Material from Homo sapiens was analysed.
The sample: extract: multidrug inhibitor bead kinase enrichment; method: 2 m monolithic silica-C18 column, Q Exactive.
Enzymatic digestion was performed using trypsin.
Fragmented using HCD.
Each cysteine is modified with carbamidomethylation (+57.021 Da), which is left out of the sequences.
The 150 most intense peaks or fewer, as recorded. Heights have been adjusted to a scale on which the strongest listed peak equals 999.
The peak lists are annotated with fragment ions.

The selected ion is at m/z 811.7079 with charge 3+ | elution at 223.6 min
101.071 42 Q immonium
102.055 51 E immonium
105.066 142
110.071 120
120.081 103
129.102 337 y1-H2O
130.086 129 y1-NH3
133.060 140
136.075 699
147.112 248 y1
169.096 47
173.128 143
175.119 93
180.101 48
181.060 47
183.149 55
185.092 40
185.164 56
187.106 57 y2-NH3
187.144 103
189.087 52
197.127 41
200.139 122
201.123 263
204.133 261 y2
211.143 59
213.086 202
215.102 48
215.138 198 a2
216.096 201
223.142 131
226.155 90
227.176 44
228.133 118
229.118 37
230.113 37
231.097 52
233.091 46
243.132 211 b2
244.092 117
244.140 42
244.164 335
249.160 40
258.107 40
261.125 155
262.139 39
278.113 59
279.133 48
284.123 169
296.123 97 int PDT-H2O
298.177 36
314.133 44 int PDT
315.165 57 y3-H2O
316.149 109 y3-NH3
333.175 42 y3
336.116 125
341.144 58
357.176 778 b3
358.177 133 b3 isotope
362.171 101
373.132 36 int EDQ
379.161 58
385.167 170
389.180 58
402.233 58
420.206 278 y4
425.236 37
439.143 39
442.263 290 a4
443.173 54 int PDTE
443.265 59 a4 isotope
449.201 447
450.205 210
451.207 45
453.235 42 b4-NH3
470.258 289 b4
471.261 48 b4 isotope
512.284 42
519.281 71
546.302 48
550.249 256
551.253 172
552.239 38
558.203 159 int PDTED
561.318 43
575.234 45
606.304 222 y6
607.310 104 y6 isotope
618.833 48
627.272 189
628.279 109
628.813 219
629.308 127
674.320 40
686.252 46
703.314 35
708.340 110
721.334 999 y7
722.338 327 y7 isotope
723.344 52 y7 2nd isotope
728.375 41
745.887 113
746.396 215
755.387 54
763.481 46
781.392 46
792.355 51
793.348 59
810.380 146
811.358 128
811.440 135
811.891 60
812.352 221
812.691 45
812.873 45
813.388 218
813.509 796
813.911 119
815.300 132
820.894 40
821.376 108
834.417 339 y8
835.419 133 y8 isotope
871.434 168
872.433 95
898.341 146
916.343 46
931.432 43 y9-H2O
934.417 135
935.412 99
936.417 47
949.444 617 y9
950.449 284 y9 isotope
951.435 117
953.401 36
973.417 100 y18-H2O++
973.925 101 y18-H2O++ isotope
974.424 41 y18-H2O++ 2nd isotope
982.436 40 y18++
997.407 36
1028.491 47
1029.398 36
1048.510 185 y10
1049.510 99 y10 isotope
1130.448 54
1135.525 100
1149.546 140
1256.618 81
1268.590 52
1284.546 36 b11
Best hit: LENLPDTEDQETVDIN(deam)SVSEGK
Confidence: very high, 99%
Modifications: deamidation on N16; Theoretical neutral mass: 2432.1078 Da; Error: -2.5 ppm; Intensity explained: 40%; Bonds covered: 13 of 21; Observed mass: 2432.102 Da; Residues whose order the peaks leave open: L1-E2, P5-E11, S17-V18